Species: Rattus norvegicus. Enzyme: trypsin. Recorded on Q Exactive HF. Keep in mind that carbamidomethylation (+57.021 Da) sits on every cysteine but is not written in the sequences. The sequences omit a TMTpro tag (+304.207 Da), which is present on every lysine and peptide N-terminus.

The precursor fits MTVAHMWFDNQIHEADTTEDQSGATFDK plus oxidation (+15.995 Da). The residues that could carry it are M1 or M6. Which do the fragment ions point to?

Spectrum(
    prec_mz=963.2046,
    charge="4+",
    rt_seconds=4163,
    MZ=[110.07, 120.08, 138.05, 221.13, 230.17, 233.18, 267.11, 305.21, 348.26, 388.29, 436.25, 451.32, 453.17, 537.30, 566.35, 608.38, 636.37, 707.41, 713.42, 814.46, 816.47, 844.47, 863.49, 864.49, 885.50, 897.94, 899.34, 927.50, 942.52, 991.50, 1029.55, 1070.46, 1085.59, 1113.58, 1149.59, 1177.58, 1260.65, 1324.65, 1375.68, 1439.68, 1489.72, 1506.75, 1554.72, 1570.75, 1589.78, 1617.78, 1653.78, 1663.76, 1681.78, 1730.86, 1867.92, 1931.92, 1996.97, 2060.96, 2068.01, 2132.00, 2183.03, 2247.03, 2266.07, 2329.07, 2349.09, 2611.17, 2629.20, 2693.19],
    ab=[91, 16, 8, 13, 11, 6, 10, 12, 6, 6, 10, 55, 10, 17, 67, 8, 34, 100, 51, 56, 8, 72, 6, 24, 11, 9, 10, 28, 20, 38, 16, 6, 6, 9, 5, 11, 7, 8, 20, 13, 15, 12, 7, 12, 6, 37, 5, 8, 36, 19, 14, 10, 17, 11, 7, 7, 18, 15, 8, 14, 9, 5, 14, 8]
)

The residue carrying it is M6: MTVAHM[Oxidation]WFDNQIHEADTTEDQSGATFDK. The ions b3 at 636.37, b4 at 707.41 and b5 at 844.47 fit M6 and not M1.

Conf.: 0.99
Peak labels:
110.07 → imm H
120.08 → imm F
267.11 → internal-HE
305.21 → tag ion
436.25 → b1
451.32 → y1
453.17 → internal-HEAD
537.30 → b2
566.35 → y2
608.38 → a3
636.37 → b3
707.41 → b4
713.42 → y3
814.46 → y4
816.47 → a5
844.47 → b5
885.50 → y5
897.94 → b12++
927.50 → b6-CH4SO
942.52 → y6
991.50 → b6
1029.55 → y7
1113.58 → b7-CH4SO
1149.59 → a7
1177.58 → b7
1260.65 → b8-CH4SO
1324.65 → b8
1375.68 → b9-CH4SO
1439.68 → b9
1489.72 → b10-CH4SO
1617.78 → b11-CH4SO
1653.78 → a11
1663.76 → b11-H2O
1681.78 → b11
1730.86 → b12-CH4SO
1867.92 → b13-CH4SO
1931.92 → b13
1996.97 → b14-CH4SO
2060.96 → b14
2068.01 → b15-CH4SO
2132.00 → b15
2183.03 → b16-CH4SO
2247.03 → b16
2629.20 → b20-CH4SO
2693.19 → b20